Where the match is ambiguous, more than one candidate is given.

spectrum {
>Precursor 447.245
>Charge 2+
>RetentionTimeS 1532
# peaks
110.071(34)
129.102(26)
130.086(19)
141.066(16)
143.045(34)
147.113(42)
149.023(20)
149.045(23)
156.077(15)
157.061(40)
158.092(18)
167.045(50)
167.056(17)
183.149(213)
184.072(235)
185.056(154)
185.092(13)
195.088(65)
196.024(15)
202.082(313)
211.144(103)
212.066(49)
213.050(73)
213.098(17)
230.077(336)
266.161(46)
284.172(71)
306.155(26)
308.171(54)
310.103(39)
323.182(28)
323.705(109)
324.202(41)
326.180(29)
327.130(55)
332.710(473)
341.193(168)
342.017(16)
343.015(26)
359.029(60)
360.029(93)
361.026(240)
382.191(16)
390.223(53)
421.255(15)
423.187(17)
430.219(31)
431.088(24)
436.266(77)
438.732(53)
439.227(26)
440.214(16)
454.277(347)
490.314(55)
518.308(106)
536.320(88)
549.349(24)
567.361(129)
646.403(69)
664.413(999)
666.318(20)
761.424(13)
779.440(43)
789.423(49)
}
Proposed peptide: NDPIIGHK
Confidence: confident, 99%
Calculated mass: 892.4767 Da
Share of listed intensity explained: 70%
Backbone bonds with an ion: 7 of 7
Fragment annotation: y(1) 147.113, y(2) 284.172, y(3) 341.193, y(4) 454.277, y(5) 567.361, y(6) 664.413, y(6) 2+ 332.710, y(7) 779.440, y(7) 2+ 390.223, b(2) 230.077, b(3) 327.130, b(4) 440.214, y(1)-H2O 129.102, y(1)-NH3 130.086, y(2)-H2O 266.161, y(3)-H2O 323.182, y(4)-H2O 436.266, y(7)-H2O 761.424, b(2)-H2O 212.066, b(2)-NH3 213.050, b(3)-NH3 310.103, b(4)-NH3 423.187, a(2) 202.082, parent-NH3 2+ 438.732, internal PI-CO 183.149, internal GH 195.088, internal PI 211.144, internal IGH 308.171, internal IIGH 421.255, internal PIIGH 518.308, imm(H) 110.071

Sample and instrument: The sample was sourced from Homo sapiens. Cleavage enzyme: trypsin. The fragmentation method was HCD.